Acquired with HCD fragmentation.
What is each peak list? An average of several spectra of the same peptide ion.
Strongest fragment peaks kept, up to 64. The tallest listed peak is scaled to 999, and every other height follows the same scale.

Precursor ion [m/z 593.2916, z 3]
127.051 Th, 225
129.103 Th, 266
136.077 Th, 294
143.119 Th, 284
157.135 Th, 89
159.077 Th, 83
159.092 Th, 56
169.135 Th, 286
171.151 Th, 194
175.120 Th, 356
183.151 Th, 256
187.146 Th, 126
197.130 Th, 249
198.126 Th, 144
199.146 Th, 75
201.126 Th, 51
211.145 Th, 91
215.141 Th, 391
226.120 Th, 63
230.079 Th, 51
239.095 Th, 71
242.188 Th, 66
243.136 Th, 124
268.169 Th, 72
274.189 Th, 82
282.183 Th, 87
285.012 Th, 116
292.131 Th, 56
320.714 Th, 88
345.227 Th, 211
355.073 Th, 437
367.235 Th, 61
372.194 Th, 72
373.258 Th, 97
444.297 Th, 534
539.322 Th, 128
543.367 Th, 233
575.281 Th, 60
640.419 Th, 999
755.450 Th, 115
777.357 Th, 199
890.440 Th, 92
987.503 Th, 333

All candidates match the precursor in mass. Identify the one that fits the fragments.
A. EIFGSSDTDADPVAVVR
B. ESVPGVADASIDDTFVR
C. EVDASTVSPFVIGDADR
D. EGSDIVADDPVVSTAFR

It is A, EIFGSSDTDADPVAVVR. Ion types: b and y; matched: 9 for A, 2 for B, 1 for C and 1 for D.

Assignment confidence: very high, 99%
Marked peaks: y1 = 175.120, a2 = 215.141, b2 = 243.136, int(PVA) = 268.169, y2 = 274.189, int(FGS) = 292.131, y6^2 = 320.714, int(PVAV) = 367.235, b3-H2O = 372.194, y3 = 373.258, y4 = 444.297, y5 = 543.367, y6 = 640.419, y7 = 755.450